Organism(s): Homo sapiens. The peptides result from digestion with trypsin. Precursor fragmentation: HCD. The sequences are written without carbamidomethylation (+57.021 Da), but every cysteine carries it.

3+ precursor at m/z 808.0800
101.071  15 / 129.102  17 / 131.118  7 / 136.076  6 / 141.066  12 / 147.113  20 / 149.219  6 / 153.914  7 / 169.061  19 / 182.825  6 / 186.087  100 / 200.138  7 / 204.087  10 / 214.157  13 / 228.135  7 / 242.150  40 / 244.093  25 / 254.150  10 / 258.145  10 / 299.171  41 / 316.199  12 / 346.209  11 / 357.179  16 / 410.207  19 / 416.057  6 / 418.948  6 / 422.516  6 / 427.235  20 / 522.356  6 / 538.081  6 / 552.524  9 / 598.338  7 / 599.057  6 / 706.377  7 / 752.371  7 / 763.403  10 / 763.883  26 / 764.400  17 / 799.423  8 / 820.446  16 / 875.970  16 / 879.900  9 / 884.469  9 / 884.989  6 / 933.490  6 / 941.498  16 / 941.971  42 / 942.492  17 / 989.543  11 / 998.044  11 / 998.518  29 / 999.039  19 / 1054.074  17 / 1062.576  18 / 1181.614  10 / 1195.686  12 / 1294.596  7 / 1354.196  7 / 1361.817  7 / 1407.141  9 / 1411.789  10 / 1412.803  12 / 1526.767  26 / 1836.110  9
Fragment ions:
147.113  y1 +K
346.209  y3 +AQ
598.338  y10(2+)
706.377  y12(2+) +TD
1526.767  y13 +N(deam)
763.883  y13(2+)
884.469  y15(2+) +QI
941.971  y16(2+) +D
998.518  y17(2+) +I
186.087  b2 +AN
299.171  b3 +L
427.235  b4 +Q
129.102  y1-H2O
258.145  y2-NH3
169.061  b2-NH3
410.207  b4-NH3
214.157  internal LQ-CO
228.135  internal NL
242.150  internal LQ
244.093  internal DQ
357.179  internal QID
101.071  imm(Q)
Leading candidate: ANLQIDQIN(deam)TDLNLERSHAQK
P(correct): 95%
Modifications: deamidation on N9; Elemental formula: C101H168N32O37; Error: -2.7 ppm; Share of listed intensity explained: 56%; Backbone bonds with an ion: 10 of 20; From protein: Myosin-9 (MYH9, P35579); Neutral mass: 2421.218 Da